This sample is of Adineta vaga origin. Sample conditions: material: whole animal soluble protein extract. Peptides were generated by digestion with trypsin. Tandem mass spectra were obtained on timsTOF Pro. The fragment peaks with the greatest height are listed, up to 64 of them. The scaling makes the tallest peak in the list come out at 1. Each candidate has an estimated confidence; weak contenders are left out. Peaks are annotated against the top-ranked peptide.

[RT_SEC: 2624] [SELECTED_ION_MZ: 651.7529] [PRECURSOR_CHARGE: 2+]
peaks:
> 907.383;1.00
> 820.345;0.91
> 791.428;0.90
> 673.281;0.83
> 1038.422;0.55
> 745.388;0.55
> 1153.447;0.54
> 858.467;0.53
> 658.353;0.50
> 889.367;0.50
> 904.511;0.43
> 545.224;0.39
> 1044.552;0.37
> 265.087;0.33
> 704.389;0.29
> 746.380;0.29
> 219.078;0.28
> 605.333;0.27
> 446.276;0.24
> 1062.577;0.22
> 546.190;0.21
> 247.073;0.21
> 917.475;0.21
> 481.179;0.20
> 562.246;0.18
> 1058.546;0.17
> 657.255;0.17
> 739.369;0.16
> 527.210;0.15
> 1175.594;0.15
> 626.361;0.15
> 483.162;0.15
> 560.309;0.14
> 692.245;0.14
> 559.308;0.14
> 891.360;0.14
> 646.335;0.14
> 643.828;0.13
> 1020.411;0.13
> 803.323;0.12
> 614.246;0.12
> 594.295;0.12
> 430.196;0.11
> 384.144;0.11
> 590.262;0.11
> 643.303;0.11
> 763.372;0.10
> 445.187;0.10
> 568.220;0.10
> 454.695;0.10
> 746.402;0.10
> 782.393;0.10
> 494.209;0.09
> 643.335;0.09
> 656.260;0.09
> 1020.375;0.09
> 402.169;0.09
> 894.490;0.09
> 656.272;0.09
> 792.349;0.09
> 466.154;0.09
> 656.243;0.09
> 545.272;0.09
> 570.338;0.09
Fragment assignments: 265.087: y2+; 483.162: y4+; 430.196: b4+; 545.224: b5+; 673.281: b6+; 820.345: b7+; 907.383: b8+; 1038.422: b9+; 1153.447: b10+; 247.073: y2-H2O+; 527.210: b5-H2O+; 656.260: b6-NH3+; 803.323: b7-NH3+; 402.169: b7-NH3++; 889.367: b8-H2O+; 445.187: b8-H2O++; 1020.411: b9-H2O+; 568.220: b10-H2O++; 219.078: int SM; 481.179: int FSMD; 494.209: int QFSM
Candidate: KEGDDQFSMDM (prob. 99%)
Modified residues: none
Formula: C52H79N13O22S2
Calculated mass: 1301.4904 Da
Precursor error: +0.6 ppm
Intensity explained: 44%
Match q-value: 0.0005
Observed mass: 1301.491 Da